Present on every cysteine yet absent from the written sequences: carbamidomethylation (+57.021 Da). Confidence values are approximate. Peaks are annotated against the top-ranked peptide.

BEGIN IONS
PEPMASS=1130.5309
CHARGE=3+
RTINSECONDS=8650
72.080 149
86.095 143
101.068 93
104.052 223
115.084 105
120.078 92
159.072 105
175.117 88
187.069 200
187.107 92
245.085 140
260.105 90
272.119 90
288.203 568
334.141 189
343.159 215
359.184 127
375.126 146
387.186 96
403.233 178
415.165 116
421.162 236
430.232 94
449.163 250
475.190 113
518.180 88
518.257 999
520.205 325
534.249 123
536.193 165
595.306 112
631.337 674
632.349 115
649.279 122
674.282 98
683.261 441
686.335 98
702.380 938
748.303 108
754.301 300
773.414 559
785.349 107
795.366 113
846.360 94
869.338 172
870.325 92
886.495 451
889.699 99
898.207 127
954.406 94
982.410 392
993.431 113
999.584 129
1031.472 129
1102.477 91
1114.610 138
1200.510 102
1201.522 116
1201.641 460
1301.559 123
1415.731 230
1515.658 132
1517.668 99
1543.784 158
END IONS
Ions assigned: 175.12 = y1 +R | 288.20 = y2 +L | 403.23 = y3 +D | 518.26 = y4 +D | 631.34 = y5 +I | 702.38 = y6 +A | 773.41 = y7 +A | 886.50 = y8 +L | 999.58 = y9 +L | 1114.61 = y10 +D | 1201.64 = y11 +S | 1415.73 = y13 +DV | 1543.78 = y14 +Q | 187.07 = b2 +DA | 334.14 = b3 +F | 449.16 = b4 +D | 520.21 = b5 +A | 683.26 = b6 +Y | 754.30 = b7 +A | 869.34 = b8 +D | 982.41 = b9 +I | 1200.51 = b11 +FA | 1301.56 = b12 +T | 1515.66 = b14 +DV | 187.11 = int VS | 260.11 = int MQ | 343.16 = int QDV | 387.19 = int ATDV | 72.08 = immonium V | 86.10 = immonium L/I | 104.05 = immonium M | 120.08 = immonium F | 1201.52 = b11 M+1
Candidate sequences:
- DAFDAYADIFATDVAEMQDVSDLLAAIDDLR - 99%
Molecular formula: C148H225N35O54S
Calculated monoisotopic mass: 3388.5657 Da
Mass error: +1.5 ppm
Explained intensity: 73%
Backbone bonds with an ion: 24 of 30
Protein's organism: Haloferax mediterranei
Observed mass: 3388.571 Da
Order not fixed by the main ion series: D1-A2, F10-A11, D13-V14, A15-M17, D19-V20

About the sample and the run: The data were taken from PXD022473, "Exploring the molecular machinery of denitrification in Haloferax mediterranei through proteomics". The sample was obtained from Haloferax mediterranei ATCC 33500. Proteins were cut into peptides with trypsin. Acquired with CID fragmentation.